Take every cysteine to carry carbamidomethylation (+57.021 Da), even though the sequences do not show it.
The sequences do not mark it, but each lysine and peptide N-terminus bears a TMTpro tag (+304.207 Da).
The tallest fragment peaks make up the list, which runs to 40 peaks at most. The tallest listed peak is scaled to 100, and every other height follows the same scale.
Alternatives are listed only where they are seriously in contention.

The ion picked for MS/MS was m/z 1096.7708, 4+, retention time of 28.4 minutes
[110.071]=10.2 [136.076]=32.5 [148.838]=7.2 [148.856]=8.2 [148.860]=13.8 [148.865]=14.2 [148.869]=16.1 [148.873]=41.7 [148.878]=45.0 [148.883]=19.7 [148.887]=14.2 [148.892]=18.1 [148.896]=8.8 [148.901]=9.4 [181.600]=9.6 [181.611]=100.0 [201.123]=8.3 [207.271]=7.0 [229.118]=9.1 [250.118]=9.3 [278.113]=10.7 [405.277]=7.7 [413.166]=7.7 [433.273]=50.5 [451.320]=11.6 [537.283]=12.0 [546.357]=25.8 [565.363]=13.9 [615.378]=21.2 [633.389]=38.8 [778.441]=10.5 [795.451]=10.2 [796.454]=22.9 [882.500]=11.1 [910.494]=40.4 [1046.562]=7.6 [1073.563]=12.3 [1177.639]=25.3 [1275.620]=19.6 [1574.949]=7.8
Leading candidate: QISYNYSDLDQSNVTEETPEGEEHHPVADTENK (0.90)
Modifications: only the fixed ones; Molecular formula: C174[13C]14H285N45[15N]4O71; Precursor error: -0.2 ppm; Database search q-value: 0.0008; Protein: SERPINE1 mRNA-binding protein 1 (SERBP1, Q8NC51); Residues: 241-273; Taxon: Homo sapiens; Order taken from the database: S7-D8, L9-H25, P26-D29, T30-E31
Annotation:
Imm-H	110.07
Imm-Y	136.08
IS internal	201.12
DL internal	229.12
YN-CO internal	250.12
YN internal	278.11
a1	405.28
PEGE internal	413.17
b1	433.27
y1	451.32
b2	546.36
y2	565.36
b3-H2O	615.38
b3	633.39
b4-H2O	778.44
y4	795.45
b4	796.45
a5	882.50
b5	910.49
b6	1073.56
y8	1177.64
b8	1275.62

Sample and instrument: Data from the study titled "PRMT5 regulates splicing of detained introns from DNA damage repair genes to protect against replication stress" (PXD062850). The sample material stems from Homo sapiens. Experimental condition: material: Merkel cell carcinoma cells. Proteolysis: trypsin. Spectra were recorded on Orbitrap Eclipse using HCD fragmentation.